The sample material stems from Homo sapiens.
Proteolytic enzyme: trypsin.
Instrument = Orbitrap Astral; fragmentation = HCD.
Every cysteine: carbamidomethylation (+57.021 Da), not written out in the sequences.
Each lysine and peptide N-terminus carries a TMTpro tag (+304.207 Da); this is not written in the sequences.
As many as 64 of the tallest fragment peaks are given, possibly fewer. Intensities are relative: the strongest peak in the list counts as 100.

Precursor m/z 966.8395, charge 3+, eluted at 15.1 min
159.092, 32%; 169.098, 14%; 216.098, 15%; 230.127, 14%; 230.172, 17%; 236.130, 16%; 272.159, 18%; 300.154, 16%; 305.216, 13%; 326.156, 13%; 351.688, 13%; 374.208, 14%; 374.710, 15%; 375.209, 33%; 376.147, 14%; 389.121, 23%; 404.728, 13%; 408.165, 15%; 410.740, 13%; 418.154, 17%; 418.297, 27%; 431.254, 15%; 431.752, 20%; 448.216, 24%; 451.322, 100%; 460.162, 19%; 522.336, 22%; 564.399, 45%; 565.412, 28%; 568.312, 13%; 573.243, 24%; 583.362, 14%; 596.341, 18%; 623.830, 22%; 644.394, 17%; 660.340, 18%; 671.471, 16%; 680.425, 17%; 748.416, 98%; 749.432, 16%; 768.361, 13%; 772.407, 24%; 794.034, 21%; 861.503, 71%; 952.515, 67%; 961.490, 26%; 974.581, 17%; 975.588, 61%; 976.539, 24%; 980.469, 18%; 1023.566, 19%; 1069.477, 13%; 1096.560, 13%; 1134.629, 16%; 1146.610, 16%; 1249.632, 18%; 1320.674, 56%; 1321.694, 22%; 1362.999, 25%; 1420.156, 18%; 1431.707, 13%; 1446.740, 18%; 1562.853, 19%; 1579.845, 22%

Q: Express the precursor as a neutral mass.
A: That works out to 2897.497 Da: (m/z − 1.00728) × 3.

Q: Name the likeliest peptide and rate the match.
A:
1. LSQDILCDALQQWACNNIK, near certain

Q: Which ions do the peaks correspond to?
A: {"451.322": "y1", "748.416": "b4", "861.503": "b5", "952.515": "y5", "1320.674": "b9", "564.399": "y2", "159.092": "imm(W)", "418.297": "b1", "389.121": "int CNN", "1023.566": "y6", "460.162": "int ACNN", "1249.632": "b8", "974.581": "b6", "418.154": "int WAC", "1134.629": "b7", "300.154": "int DAL", "305.216": "intact tag"}

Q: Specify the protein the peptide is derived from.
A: Small membrane A-kinase anchor protein (C2orf88, Q9BSF0), residues 65 to 83.